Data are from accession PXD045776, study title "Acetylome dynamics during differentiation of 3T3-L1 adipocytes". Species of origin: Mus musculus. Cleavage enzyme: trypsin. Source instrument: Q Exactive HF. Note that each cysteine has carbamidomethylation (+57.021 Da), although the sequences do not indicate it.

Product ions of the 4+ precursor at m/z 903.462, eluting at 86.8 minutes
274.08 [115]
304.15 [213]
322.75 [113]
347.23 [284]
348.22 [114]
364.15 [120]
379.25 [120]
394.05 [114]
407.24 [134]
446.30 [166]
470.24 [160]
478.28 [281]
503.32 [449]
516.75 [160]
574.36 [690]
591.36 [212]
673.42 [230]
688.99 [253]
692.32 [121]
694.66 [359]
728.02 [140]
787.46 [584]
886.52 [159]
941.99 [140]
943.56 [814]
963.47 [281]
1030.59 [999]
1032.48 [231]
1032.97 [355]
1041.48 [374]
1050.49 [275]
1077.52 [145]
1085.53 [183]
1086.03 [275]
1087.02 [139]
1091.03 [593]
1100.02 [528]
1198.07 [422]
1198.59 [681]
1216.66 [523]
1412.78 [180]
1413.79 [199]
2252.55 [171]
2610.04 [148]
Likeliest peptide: LGVHALSCHGWVLGEHGDSSVPVWSGVNVAGVSLK (very strong, 99%)
Calculated monoisotopic mass: 3609.8151 Da; Matched intensity: 67%; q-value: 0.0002; Protein: L-lactate dehydrogenase A chain (Ldha, P06151); Position in protein: 178-212; Precursor neutral mass: 3609.819 Da
Identified fragments: y3 at 347.23 | b4 at 407.24 | y4 at 446.30 | internal PVWS at 470.24 | b5 at 478.28 | y5 at 503.32 | b10 2+ at 516.75 | y6 at 574.36 | b6 at 591.36 | y7 at 673.42 | y8 at 787.46 | y9 at 886.52 | y10 at 943.56 | b18 2+ at 963.47 | y11 at 1030.59 | b20-H2O 2+ at 1041.48 | b20 2+ at 1050.49 | b21-H2O 2+ at 1091.03 | b21 2+ at 1100.02 | b23 2+ at 1198.07 | y12 at 1216.66 | y14 at 1412.78 | y14 isotope at 1413.79